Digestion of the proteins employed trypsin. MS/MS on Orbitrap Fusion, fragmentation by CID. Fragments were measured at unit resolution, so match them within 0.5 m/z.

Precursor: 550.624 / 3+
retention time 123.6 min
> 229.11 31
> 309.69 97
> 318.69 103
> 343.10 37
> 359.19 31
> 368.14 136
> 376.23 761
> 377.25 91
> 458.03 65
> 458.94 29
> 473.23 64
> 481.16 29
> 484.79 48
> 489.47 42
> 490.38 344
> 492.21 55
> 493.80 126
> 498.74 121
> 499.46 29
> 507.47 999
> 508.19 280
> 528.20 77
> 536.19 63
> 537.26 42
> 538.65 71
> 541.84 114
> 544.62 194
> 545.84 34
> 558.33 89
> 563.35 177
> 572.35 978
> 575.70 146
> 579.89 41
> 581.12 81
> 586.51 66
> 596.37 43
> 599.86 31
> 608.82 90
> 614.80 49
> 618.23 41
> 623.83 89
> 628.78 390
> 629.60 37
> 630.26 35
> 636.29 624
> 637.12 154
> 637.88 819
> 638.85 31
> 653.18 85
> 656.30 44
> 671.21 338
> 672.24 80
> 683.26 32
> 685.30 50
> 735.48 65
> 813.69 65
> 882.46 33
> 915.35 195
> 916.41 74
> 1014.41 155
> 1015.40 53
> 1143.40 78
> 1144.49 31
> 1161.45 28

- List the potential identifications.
  GHEFSIPFVEMK(tmt) [99%]

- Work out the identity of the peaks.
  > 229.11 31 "?"
> 309.69 97 "?"
> 318.69 103 "y3^2"
> 343.10 37 "?"
> 359.19 31 "?"
> 368.14 136 "y4^2"
> 376.23 761 "y1"
> 377.25 91 "y1+i"
> 458.03 65 "?"
> 458.94 29 "?"
> 473.23 64 "?"
> 481.16 29 "?"
> 484.79 48 "?"
> 489.47 42 "?"
> 490.38 344 "y6^2"
> 492.21 55 "?"
> 493.80 126 "?"
> 498.74 121 "b9-18^2"
> 499.46 29 "?"
> 507.47 999 "?"
> 508.19 280 "b9^2"
> 528.20 77 "?"
> 536.19 63 "?"
> 537.26 42 "?"
> 538.65 71 "?"
> 541.84 114 "?"
> 544.62 194 "p-18^3"
> 545.84 34 "?"
> 558.33 89 "?"
> 563.35 177 "b10-18^2"
> 572.35 978 "b10^2"
> 575.70 146 "?"
> 579.89 41 "?"
> 581.12 81 "?"
> 586.51 66 "?"
> 596.37 43 "?"
> 599.86 31 "?"
> 608.82 90 "?"
> 614.80 49 "?"
> 618.23 41 "y3-18"
> 623.83 89 "?"
> 628.78 390 "b11-18^2"
> 629.60 37 "?"
> 630.26 35 "?"
> 636.29 624 "y3"
> 637.12 154 "y3+i"
> 637.88 819 "b11^2"
> 638.85 31 "?"
> 653.18 85 "b6-18"
> 656.30 44 "?"
> 671.21 338 "b6"
> 672.24 80 "b6+i"
> 683.26 32 "?"
> 685.30 50 "?"
> 735.48 65 "y4"
> 813.69 65 "?"
> 882.46 33 "y5"
> 915.35 195 "b8"
> 916.41 74 "b8+i"
> 1014.41 155 "b9"
> 1015.40 53 "b9+i"
> 1143.40 78 "b10"
> 1144.49 31 "b10+i"
> 1161.45 28 "?"

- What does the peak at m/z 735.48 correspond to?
  The ion y4 gives the peak at m/z 735.48; it corresponds to the last 4 residues (VEMK), charge 1+.

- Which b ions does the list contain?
  b6, b8, b9, b10 and b11.

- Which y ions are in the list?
  y1, y3, y4, y5 and y6.